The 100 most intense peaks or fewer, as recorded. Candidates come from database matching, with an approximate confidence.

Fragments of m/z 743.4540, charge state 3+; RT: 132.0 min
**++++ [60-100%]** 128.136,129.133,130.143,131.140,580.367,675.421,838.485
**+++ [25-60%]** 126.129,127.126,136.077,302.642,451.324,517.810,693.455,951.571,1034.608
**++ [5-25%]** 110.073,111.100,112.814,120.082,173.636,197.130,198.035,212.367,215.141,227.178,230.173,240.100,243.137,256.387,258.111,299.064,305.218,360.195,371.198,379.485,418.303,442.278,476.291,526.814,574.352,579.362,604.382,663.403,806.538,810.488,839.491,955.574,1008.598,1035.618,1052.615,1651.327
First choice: [TMTpro]-LWAYLTIEQLLEK[TMTpro], 0.99
Mods: a TMTpro tag on the N-terminus and a TMTpro tag on K13
Molecular formula: C94[13C]14H172N18[15N]4O27
Intensity explained: 80%
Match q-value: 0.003
Organism: Mus musculus
Measured neutral mass: 2227.340 Da
Interpreted peaks:
| m/z | ion |
|---|---|
| 451.324 | y1 |
| 580.367 | y2 |
| 693.455 | y3 |
| 806.538 | y4 |
| 418.303 | b1 |
| 604.382 | b2 |
| 675.421 | b3 |
| 838.485 | b4 |
| 951.571 | b5 |
| 1052.615 | b6 |
| 1034.608 | b6-H2O |
| 810.488 | a4 |
| 197.130 | internal LT-H2O |
| 215.141 | internal LT |
| 227.178 | internal LL |
| 240.100 | internal EQ-H2O |
| 243.137 | internal IE |
| 258.111 | internal EQ |
| 371.198 | internal IEQ |
| 136.077 | Y immonium |
| 305.218 | whole tag |
| 126.129 | reporter ion |
| 127.126 | reporter ion |
| 128.136 | reporter ion |
| 129.133 | reporter ion |
| 130.143 | reporter ion |
| 131.140 | reporter ion |
| 839.491 | b4 isotope |
| 1035.618 | b6-H2O isotope |

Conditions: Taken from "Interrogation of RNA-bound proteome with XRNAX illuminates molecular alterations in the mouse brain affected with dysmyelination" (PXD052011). The origin of the sample is Mus musculus. Conditions of this sample: material: whole brain. Proteins were subjected to digestion with trypsin. For these measurements the instrument was Q Exactive HF-X and fragmentation was done by HCD.